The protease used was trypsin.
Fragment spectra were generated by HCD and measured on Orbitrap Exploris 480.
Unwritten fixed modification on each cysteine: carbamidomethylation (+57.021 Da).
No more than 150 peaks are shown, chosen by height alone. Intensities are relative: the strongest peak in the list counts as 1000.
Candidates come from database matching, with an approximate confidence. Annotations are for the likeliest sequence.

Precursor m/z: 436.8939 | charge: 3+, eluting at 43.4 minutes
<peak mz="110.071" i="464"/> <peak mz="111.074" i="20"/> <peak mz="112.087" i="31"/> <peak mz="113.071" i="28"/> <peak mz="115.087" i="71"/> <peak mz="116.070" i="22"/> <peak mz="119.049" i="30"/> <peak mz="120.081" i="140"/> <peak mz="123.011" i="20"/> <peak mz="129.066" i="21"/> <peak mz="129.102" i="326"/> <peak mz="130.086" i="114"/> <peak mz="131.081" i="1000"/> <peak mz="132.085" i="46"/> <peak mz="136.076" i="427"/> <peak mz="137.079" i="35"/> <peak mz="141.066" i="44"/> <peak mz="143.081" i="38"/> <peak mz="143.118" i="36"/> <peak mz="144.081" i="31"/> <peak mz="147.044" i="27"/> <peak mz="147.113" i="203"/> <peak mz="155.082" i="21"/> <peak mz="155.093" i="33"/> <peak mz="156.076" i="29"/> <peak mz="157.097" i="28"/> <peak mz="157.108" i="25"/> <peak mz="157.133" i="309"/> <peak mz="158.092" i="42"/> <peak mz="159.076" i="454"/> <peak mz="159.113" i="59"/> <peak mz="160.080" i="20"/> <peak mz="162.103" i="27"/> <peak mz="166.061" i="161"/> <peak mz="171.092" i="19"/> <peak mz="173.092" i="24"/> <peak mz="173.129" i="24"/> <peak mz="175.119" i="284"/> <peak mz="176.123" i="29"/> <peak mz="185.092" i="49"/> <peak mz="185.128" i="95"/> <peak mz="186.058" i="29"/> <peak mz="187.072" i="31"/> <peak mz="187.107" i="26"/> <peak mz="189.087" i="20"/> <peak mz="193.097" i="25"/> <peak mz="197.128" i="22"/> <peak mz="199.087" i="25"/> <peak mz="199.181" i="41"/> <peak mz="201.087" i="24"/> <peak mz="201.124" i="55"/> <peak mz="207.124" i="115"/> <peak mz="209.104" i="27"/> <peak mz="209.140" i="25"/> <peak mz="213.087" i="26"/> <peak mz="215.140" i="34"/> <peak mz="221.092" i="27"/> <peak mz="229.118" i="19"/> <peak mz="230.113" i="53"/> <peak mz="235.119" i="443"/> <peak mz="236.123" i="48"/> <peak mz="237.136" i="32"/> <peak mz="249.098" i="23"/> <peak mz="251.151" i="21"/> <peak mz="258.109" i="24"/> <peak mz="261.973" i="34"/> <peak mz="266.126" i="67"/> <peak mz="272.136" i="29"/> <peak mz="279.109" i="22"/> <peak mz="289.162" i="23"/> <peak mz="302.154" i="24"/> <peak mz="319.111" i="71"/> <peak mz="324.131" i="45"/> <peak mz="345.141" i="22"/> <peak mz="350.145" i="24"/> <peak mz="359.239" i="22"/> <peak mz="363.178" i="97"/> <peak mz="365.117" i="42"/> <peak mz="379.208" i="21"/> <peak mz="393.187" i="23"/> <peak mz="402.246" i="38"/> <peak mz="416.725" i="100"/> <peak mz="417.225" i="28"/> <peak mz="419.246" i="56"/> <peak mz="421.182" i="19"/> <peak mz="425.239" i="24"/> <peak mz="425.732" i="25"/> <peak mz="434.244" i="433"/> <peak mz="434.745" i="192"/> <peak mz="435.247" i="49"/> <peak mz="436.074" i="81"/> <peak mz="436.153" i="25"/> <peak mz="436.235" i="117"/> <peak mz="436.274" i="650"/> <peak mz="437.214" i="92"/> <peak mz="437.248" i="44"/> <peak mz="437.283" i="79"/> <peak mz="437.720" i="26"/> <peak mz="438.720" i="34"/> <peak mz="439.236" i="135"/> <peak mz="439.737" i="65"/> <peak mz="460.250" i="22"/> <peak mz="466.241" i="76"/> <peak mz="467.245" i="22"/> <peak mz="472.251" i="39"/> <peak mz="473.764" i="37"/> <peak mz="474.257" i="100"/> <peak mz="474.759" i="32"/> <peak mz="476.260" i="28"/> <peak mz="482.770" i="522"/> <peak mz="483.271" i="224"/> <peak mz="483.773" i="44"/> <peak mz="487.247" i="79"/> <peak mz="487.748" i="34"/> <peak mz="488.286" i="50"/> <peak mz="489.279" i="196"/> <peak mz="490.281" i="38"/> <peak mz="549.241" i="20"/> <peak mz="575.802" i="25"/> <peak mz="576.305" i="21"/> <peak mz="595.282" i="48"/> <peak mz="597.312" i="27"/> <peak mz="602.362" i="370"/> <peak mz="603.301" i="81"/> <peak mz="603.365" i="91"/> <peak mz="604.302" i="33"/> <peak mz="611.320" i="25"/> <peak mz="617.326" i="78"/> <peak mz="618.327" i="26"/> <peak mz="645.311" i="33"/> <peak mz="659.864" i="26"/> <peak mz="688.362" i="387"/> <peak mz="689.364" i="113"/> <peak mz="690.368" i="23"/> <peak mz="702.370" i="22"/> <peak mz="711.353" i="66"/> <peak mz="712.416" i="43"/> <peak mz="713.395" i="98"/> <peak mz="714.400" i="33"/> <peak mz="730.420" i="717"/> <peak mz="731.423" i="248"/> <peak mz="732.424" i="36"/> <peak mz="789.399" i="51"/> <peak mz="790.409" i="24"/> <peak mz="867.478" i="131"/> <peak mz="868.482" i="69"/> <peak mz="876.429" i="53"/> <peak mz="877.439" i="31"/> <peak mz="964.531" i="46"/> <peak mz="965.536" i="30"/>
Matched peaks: a2 (131.08); y6 (730.42); y8^2+ (482.77); immonium H (110.07); b2 (159.08); PH internal (235.12); y7^2+ (434.24); y5 (602.36); y1 (175.12); y6 iso1 (731.42); y8^2+ iso1 (483.27); y4 (489.28); y7^2+ iso1 (434.75); y7 (867.48); PH-CO internal (207.12); y8-NH3^2+ (474.26); y6-NH3 (713.40); PHQ internal (363.18); y5 iso1 (603.37); HQLS internal (466.24); AA-CO internal (115.09); y7 iso1 (868.48); HQ internal (266.13); LS internal (201.12); b3 (230.11); y7^2+ iso2 (435.25); DP-CO internal (185.09); PH internal iso1 (236.12); y8 (964.53); a2 iso1 (132.09); b2-H2O (141.07); y8^2+ iso2 (483.77); y6-H2O (712.42); y1-NH3 (158.09); y4-NH3 (472.25); AA internal (143.08); y3 (402.25); y4 iso1 (490.28); y8-H2O^2+ (473.76); y6 iso2 (732.42); y6-NH3 iso1 (714.40); y8-NH3^2+ iso1 (474.76); AD internal (187.07); immonium R-NH3 (112.09); y8 iso1 (965.54); y2-NH3 (272.14); y1 iso1 (176.12); PHQL internal (476.26); DP internal (213.09); y1-H2O (157.11); y11^2+ (611.32); y10^2+ (575.80); y7-NH3^2+ (425.73); DPH internal (350.15); LS-CO internal (173.13); AAD internal (258.11); y7-H2O^2+ (425.24); y2 (289.16); HQLS internal iso1 (467.25); b4 (345.14); y10^2+ iso1 (576.31); HQL internal (379.21); b2 iso1 (160.08); immonium H iso1 (111.07); ADPH internal (421.18)
Rank 1: SAADPHQLSLNR
Reliability: high
Modified residues: none
Precursor error: +1.3 ppm
Explained intensity: 57%
Cleavages seen: 11 of 11
Cleavage: one end was not made by the enzyme
Stretches of unproven order: none